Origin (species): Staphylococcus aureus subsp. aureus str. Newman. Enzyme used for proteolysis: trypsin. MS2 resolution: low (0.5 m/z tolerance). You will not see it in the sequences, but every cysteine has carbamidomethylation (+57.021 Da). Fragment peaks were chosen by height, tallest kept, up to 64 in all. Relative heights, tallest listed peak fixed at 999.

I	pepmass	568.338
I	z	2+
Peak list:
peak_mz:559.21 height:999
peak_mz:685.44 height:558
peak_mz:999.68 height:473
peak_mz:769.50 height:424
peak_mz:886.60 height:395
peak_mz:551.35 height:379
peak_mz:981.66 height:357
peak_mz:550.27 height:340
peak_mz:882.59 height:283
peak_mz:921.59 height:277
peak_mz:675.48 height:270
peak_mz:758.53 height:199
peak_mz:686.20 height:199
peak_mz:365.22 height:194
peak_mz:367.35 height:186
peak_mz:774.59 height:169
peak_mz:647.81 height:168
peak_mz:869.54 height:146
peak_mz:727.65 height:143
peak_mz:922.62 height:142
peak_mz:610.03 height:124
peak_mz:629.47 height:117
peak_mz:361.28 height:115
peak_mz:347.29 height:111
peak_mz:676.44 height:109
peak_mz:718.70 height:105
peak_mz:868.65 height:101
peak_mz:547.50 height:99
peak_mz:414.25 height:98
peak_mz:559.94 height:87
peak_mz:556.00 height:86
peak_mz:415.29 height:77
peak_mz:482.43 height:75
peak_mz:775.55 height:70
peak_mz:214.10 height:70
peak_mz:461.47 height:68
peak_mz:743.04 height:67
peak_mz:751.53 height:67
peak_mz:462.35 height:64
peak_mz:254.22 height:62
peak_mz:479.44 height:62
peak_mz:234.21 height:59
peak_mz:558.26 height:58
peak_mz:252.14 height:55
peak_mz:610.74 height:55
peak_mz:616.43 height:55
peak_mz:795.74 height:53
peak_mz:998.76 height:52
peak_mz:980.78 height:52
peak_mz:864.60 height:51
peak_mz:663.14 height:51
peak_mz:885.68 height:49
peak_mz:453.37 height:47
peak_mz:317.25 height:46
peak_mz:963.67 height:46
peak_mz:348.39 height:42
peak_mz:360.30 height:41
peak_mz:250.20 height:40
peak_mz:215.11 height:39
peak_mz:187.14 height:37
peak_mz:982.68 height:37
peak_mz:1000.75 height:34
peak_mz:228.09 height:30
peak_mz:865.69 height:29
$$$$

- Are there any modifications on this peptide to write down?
  Yes, it is modified: a heavy SILAC label on K1 and a heavy SILAC label on K9.

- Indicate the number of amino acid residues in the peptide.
  9 residues in total.

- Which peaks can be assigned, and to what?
  p-H2O++ = 559.21 | y8 = 999.68 | b6 = 769.50 | y7 = 886.60 | b8 = 981.66 | b7 = 882.59 | y6 = 758.53 | y3 = 367.35 | y7-NH3 = 869.54 | y5 = 629.47 | b3-NH3 = 361.28 | y7-H2O = 868.65 | y4 = 482.43 | b6-H2O = 751.53 | y2 = 254.22 | a4 = 479.44 | b7-H2O = 864.60 | b8-H2O = 963.67 | b3-H2O = 360.30 | b2 = 250.20 | y8 isotope = 1000.75

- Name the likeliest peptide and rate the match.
  K[Label:13C(6)15N(2)]LQEFDIVK[Label:13C(6)15N(2)] - secure, 99%

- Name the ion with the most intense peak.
  Assignment for m/z 559.21: p-H2O++, i.e. the whole peptide after loss of water.

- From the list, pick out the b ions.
  b2, b6, b7 and b8.

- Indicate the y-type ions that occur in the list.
  y2, y3, y4, y5, y6, y7 and y8.

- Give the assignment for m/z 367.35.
  That peak, m/z 367.35, is y3: the last 3 residues (IVK), charge 1+.